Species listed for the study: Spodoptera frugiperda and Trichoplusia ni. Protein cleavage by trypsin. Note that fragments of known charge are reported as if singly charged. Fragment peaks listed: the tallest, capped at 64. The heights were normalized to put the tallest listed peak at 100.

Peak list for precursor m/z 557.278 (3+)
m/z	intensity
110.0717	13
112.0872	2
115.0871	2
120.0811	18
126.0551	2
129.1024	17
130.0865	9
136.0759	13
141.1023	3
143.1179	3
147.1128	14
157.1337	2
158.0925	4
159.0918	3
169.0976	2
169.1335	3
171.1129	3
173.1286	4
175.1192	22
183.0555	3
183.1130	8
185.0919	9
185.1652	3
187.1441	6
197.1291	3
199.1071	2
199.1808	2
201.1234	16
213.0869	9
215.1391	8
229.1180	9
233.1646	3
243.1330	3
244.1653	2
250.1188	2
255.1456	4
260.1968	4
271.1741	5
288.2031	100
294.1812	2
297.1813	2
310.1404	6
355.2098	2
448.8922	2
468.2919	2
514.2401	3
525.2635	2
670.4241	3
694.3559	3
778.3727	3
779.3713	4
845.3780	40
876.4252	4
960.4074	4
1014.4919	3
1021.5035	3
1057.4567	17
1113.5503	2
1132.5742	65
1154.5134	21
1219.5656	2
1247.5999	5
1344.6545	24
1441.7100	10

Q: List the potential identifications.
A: IDPPDPTRPDYDIR 0.99

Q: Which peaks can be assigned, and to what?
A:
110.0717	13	unassigned
112.0872	2	imm(R-NH3)
115.0871	2	unassigned
120.0811	18	unassigned
126.0551	2	unassigned
129.1024	17	unassigned
130.0865	9	unassigned
136.0759	13	imm(Y)
141.1023	3	unassigned
143.1179	3	unassigned
147.1128	14	unassigned
157.1337	2	unassigned
158.0925	4	y1-NH3
159.0918	3	unassigned
169.0976	2	unassigned
169.1335	3	unassigned
171.1129	3	PT-CO internal
173.1286	4	unassigned
175.1192	22	y1
183.0555	3	unassigned
183.1130	8	unassigned
185.0919	9	DP-CO internal
185.1652	3	unassigned
187.1441	6	unassigned
197.1291	3	unassigned
199.1071	2	PT internal
199.1808	2	unassigned
201.1234	16	a2
213.0869	9	DP internal
215.1391	8	unassigned
229.1180	9	b2
233.1646	3	unassigned
243.1330	3	unassigned
244.1653	2	unassigned
250.1188	2	unassigned
255.1456	4	unassigned
260.1968	4	unassigned
271.1741	5	y2-NH3
288.2031	100	y2
294.1812	2	unassigned
297.1813	2	unassigned
310.1404	6	DPP internal
355.2098	2	PTR internal
448.8922	2	y11^3
468.2919	2	unassigned
514.2401	3	unassigned
525.2635	2	unassigned
670.4241	3	unassigned
694.3559	3	unassigned
778.3727	3	y6
779.3713	4	unassigned
845.3780	40	unassigned
876.4252	4	unassigned
960.4074	4	unassigned
1014.4919	3	unassigned
1021.5035	3	unassigned
1057.4567	17	unassigned
1113.5503	2	unassigned
1132.5742	65	y9
1154.5134	21	unassigned
1219.5656	2	unassigned
1247.5999	5	y10
1344.6545	24	y11
1441.7100	10	y12